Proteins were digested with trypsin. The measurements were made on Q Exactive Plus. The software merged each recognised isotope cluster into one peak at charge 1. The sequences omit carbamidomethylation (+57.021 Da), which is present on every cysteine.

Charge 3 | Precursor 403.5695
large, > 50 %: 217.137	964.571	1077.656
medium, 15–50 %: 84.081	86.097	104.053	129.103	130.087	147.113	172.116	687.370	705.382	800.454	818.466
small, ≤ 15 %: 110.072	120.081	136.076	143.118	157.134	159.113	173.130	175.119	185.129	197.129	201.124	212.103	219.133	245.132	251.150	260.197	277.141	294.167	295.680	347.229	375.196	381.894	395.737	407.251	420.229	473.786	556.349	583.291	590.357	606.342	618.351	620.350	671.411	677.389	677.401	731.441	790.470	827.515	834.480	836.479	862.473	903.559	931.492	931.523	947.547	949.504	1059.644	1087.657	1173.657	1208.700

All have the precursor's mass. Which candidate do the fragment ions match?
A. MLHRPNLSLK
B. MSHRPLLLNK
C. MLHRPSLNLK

Best fit: A
How many b and y ions match? 11 for A, 2 for B and 8 for C.

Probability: 0.99
Peak labels: K-NH3 immonium 84.081 | L/I immonium 86.097 | M immonium 104.053 | H immonium 110.072 | y1-H2O 129.103 | y1-NH3 130.087 | y1 147.113 | LS-CO internal 173.130 | LS internal 201.124 | PN internal 212.103 | a2 217.137 | b2 245.132 | LH internal 251.150 | y2 260.197 | HR internal 294.167 | y3 347.229 | b6++ 375.196 | LHR internal 407.251 | y8-H2O++ 473.786 | y5-H2O 556.349 | y6 671.411 | y7 827.515 | a7 834.480 | b7 862.473 | b8-H2O 931.492 | y8-NH3 947.547 | b8 949.504 | y8 964.571 | y9-H2O 1059.644 | y9 1077.656 | precursor 1208.700